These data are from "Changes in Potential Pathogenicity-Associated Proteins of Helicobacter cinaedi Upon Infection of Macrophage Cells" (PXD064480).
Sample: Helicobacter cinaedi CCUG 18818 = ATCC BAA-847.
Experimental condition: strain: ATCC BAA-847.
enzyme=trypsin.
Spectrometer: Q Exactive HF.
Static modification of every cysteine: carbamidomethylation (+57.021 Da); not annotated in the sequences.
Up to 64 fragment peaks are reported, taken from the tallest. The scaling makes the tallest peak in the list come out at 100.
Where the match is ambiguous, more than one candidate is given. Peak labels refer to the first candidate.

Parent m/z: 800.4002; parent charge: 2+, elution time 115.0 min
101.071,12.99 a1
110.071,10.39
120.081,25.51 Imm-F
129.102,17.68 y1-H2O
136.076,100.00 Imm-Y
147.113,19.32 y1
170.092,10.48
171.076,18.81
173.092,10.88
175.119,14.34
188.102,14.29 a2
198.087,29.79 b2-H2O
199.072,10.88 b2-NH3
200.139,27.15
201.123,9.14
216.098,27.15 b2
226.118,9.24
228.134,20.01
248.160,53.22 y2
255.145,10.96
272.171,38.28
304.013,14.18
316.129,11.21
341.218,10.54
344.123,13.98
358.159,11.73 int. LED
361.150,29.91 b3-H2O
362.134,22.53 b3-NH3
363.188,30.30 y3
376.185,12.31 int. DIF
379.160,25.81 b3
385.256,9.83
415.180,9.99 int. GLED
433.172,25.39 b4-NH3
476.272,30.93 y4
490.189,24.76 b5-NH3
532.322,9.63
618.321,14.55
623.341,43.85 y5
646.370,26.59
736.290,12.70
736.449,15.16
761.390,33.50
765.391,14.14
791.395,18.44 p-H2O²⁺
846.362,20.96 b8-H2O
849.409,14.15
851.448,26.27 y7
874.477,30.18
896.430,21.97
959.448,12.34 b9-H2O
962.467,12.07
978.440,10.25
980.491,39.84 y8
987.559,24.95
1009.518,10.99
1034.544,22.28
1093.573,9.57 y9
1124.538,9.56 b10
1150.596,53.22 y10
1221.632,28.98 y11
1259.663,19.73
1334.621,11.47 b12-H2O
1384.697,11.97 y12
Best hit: QSYAGLEDIFLDTK
Estimated confidence: secure, 99%
Formula: C72H110N16O25; Mass error: +1.9 ppm; Share of listed intensity explained: 61%; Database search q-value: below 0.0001; Observed mass: 1598.786 Da
Further peaks fit a co-eluting peptide: EAEFDIMFGEGISR, charge 2, m/z 800.87; its peaks: 175.119 [y1] | 618.321 [y6] | 765.391 [y7] | 896.430 [y8] | 1009.518 [y9]